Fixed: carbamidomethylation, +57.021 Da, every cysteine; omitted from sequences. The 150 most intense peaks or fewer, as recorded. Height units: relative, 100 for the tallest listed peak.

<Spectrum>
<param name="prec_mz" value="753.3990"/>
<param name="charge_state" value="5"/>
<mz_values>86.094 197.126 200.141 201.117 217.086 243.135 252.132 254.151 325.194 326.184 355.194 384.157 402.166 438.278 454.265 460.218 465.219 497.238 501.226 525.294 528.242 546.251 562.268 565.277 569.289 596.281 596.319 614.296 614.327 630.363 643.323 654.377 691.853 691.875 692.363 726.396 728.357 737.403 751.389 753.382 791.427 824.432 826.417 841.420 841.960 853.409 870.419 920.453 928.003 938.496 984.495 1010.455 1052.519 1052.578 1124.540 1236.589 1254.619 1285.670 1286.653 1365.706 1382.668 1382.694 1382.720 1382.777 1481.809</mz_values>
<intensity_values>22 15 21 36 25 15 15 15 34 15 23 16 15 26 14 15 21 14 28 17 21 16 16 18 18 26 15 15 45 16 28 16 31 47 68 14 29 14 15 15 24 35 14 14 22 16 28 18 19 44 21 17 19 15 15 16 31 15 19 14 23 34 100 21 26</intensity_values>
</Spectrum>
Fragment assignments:
y5: 630.363
y11: 1285.670
y11(2+): 643.323
y12: 1382.720
y12(2+): 691.853
b6: 501.226
b10: 938.496
y12-NH3: 1365.706
Imm-L/I: 86.094
Proposed peptide: VGSAADIPINISETDLSLLTATVVPPSGREEPCLLK
Confidence: 60%

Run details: Taxon: Homo sapiens. The protease used was trypsin. The measurements were made on TripleTOF 5600.